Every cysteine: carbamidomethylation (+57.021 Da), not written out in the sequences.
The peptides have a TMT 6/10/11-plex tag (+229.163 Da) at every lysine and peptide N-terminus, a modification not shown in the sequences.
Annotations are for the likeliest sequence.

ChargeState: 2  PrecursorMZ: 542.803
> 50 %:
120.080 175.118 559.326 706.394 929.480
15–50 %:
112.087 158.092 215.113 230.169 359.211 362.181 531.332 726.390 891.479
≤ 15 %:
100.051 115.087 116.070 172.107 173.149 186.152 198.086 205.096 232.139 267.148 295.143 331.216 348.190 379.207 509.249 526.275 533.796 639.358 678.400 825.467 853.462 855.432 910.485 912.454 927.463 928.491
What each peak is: 175.118: y1 +R, 232.139: y2 +G, 379.207: y3 +F, 526.275: y4 +F, 639.358: y5 +I, 726.390: y6 +S, 359.211: b1 +E, 559.326: b3 +SI, 706.394: b4 +F, 853.462: b5 +F, 910.485: b6 +G, 158.092: y1-NH3, 215.113: y2-NH3, 362.181: y3-NH3, 509.249: y4-NH3, 331.216: a1, 531.332: a3, 678.400: a4, 825.467: a5, 533.796: parent-H2O(2+), 205.096: internal FG, 267.148: internal FF-CO, 295.143: internal FF, 348.190: internal SIF, 112.087: immonium R-NH3, 120.080: immonium F, 230.169: intact tag
Shortlist:
  ESIFFGR [99%]
Modifications: only the fixed ones
Elemental formula: C48[13C]4H78N11[15N]O13
Theoretical neutral mass: 1083.5916 Da
Explained intensity: 73%
Source protein: Vitellogenin (NEMVEDRAFT_v1g205229, A7S177)
Organism: Nematostella vectensis
Measured neutral mass: 1083.591 Da
Order taken from the database: none

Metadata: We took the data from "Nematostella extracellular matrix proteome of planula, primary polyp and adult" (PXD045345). Species of origin: Nematostella vectensis. Sample details: material: decellularized mesoglea (extracellular matrix). Protease used: trypsin. The measurements were made on Q Exactive.